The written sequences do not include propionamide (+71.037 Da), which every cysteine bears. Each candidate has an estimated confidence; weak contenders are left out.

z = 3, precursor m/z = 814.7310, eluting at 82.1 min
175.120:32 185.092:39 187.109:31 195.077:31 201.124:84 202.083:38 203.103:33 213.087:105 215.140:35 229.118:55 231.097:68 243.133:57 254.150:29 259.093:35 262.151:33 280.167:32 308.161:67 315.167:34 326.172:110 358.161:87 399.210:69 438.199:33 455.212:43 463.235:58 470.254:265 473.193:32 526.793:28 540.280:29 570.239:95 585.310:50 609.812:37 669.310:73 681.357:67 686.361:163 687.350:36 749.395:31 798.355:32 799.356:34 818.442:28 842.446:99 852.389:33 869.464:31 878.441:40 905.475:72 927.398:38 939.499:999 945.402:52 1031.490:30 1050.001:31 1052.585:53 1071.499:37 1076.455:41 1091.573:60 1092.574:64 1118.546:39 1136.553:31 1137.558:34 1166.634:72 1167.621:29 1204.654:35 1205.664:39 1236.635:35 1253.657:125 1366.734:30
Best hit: ETIEDVEEMLSNLPGVTSVHSR (firm, 99%)
Elemental formula: C102H168N28O39S; Monoisotopic mass: 2441.1744 Da; Precursor error: -1.3 ppm; Intensity explained: 76%; Backbone bonds with an ion: 15 of 21; From protein: 26S proteasome non-ATPase regulatory subunit 13 (PSMD13, Q5E964); Position in protein: 133-154; Taxon: Bos taurus; Measured neutral mass: 2441.171 Da; Order taken from the database: E1-T2, E4-V6, G15-V16, S18-V19
Fragment assignments: 175.120 -> y1 | 262.151 -> y2 | 399.210 -> y3 | 585.310 -> y5 | 686.361 -> y6 | 842.446 -> y8 | 939.499 -> y9 | 470.254 -> y9++ | 1052.585 -> y10 | 526.793 -> y10++ | 1166.634 -> y11 | 1253.657 -> y12 | 1366.734 -> y13 | 749.395 -> y14++ | 878.441 -> y16++ | 1050.001 -> y19++ | 231.097 -> b2 | 945.402 -> b8 | 1076.455 -> b9 | 1236.635 -> y12-NH3 | 213.087 -> b2-H2O | 326.172 -> b3-H2O | 455.212 -> b4-H2O | 570.239 -> b5-H2O | 669.310 -> b6-H2O | 798.355 -> b7-H2O | 927.398 -> b8-H2O | 203.103 -> a2 | 187.109 -> int(SV) | 201.124 -> int(LS) | 202.083 -> int(SN) | 215.140 -> int(TI) | 229.118 -> int(VE) | 243.133 -> int(IE) | 254.150 -> int(PGV) | 259.093 -> int(EE) | 315.167 -> int(LSN) | 358.161 -> int(IED)
Another precursor seems to contribute: LGPAAEAAPAGETVISVSELINAMK (3+), giving 463.235 -> y4 | 681.357 -> b8 | 818.442 -> y7 | 905.475 -> y8 | 1091.573 -> y10 | 1136.553 -> b13 | 1204.654 -> y11

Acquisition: Sample source (organism): Bos taurus. Sample details: strain: German Holstein; material: kidney cortex and medulla; medium: total mixed ration, 15% crude protein. The peptides result from digestion with trypsin. MS instrument: Q Exactive HF.